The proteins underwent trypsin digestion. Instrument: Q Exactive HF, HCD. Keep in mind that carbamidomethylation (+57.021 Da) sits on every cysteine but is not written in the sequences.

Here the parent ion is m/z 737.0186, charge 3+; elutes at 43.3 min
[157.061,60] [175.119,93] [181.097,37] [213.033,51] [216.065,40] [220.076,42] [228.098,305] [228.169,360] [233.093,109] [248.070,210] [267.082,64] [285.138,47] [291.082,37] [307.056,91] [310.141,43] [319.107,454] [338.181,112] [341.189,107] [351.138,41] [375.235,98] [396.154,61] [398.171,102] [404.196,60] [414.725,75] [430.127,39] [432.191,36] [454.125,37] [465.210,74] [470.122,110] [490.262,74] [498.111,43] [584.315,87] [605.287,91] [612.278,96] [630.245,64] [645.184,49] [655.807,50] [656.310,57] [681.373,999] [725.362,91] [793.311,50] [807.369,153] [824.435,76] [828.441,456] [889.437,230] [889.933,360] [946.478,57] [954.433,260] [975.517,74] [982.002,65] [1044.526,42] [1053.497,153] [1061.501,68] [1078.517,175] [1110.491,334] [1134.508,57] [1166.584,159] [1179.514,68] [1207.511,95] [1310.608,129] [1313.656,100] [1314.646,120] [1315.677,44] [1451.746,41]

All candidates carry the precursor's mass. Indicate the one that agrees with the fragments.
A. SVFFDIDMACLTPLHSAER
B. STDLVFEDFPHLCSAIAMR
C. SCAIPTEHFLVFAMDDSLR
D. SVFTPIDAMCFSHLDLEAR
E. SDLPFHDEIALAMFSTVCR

Answer: C (SCAIPTEHFLVFAMDDSLR).

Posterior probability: 0.99
Annotation: 175.12 (y1+) | 220.08 (a2+) | 248.07 (b2+) | 319.11 (b3+) | 375.24 (y3+) | 404.20 (a4+) | 432.19 (b4+) | 465.21 (PTEH internal) | 490.26 (y4+) | 605.29 (y5+) | 612.28 (b6-H2O+) | 725.36 (PTEHFL internal) | 807.37 (y7+) | 889.44 (y15++) | 889.93 (y15++ iso1) | 954.43 (y8+) | 1053.50 (y9+) | 1061.50 (y18++) | 1166.58 (y10+) | 1313.66 (y11+)